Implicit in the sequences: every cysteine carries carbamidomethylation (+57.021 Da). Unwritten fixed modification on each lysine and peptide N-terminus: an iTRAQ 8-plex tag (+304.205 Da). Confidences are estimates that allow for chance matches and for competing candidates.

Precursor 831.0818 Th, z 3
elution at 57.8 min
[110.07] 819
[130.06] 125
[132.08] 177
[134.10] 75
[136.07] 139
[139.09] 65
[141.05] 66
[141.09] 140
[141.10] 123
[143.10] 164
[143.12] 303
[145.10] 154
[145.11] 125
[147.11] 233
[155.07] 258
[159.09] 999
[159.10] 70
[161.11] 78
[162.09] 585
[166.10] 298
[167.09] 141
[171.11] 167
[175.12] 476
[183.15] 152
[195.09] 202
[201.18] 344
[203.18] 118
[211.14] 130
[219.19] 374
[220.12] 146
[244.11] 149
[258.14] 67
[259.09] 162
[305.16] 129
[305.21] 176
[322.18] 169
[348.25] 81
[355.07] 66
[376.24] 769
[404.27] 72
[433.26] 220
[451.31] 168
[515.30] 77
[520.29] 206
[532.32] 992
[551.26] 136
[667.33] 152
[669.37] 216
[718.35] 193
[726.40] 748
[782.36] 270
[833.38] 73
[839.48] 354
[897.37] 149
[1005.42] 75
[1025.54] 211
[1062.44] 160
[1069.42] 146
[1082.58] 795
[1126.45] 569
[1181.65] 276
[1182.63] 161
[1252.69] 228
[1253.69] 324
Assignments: y(1) 175.12, y(2) 322.18, y(4) 532.32, y(5) 669.37, y(6) 726.40, y(7) 839.48, y(8) 1025.54, y(9) 1082.58, y(10) 1181.65, y(11) 1252.69, b(1) 376.24, b(2) 433.26, b(3) 520.29, b(4) 667.33, b(5) 782.36, b(6) 897.37, b(8) 1069.42, b(9) 1126.45, y(2)-NH3 305.16, y(4)-NH3 515.30, a(1) 348.25, int(GI-CO) 143.12, int(GH-CO) 167.09, int(GI) 171.11, int(PI-CO) 183.15, int(GH) 195.09, int(PI) 211.14, int(GW) 244.11, immonium H 110.07, immonium W 159.09, y(11)+i 1253.69
Peptide call: AGSM[Oxidation]DN[Deamidated]GDGIAVGWLGHPIFR, probable, 90%
Modified residues: oxidation on M4 and deamidation on N6
Formula: C103[13C]7H167N30[15N]O33S
Mass error: -1.3 ppm
Precursor neutral mass: 2490.224 Da
Order not fixed by the main ion series: G7-D8, P18-I19

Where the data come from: The proteins had been digested by trypsin. Recorded with HCD fragmentation (instrument: Q Exactive HF).